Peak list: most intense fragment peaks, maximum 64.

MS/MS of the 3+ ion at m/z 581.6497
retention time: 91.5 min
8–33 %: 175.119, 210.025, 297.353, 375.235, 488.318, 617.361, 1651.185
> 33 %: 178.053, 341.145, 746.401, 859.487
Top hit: LSVPQDLMIEELSLR
Certainty: 0.90
Elemental formula: C76H131N19O25S | Calculated mass: 1741.9284 Da | Mass error: -0.7 ppm | Share of listed intensity explained: 65% | Bonds covered: 6 of 14 | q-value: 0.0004 | Protein: Myozenin-3 (Myoz3, Q8R4E4) | Neutral mass: 1741.927 Da
Fragment annotation:
ion	m/z
y1	175.12
internal-PQD	341.15
y3	375.24
y4	488.32
y5	617.36
y6	746.40
y7	859.49

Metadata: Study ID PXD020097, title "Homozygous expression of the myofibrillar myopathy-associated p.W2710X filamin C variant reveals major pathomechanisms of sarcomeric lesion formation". The sample was obtained from Mus musculus. Sample details: material: soleus muscle fiber sarcoplasm, laser-microdissected; extract: tryptic digest. Protein digestion was performed with trypsin. The mass spectrometer used for acquisition was Q Exactive.